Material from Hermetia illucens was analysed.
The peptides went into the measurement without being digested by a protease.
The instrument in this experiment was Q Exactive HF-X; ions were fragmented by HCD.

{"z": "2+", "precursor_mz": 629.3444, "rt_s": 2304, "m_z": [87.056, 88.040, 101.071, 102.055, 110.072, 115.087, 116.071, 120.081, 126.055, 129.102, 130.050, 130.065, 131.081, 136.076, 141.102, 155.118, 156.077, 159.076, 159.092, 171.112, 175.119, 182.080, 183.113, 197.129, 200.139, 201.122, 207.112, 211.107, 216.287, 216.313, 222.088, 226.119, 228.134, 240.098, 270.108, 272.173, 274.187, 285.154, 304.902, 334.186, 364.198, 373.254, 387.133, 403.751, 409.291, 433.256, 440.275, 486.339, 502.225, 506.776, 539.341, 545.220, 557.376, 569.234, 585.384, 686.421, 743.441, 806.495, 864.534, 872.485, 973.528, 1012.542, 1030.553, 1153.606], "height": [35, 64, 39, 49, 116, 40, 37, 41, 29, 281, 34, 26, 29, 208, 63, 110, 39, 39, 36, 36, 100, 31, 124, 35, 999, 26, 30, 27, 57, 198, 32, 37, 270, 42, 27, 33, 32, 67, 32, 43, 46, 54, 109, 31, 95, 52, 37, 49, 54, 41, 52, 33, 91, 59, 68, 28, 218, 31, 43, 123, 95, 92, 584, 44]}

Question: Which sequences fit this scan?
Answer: NIGTEGEAIVVR (99%)

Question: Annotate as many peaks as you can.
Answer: 175.12 is y1 +R; 274.19 is y2 +V; 373.25 is y3 +V; 486.34 is y4 +I; 557.38 is y5 +A; 686.42 is y6 +E; 743.44 is y7 +G; 872.49 is y8 +E; 973.53 is y9 +T; 1030.55 is y10 +G; 228.13 is b2 +NI; 285.15 is b3 +G; 1012.54 is y10-H2O; 506.78 is y10-H2O 2+; 211.11 is b2-NH3; 87.06 is a1; 200.14 is a2; 131.08 is int(GT-CO); 159.08 is int(GT); 171.11 is int(IG); 102.06 is imm E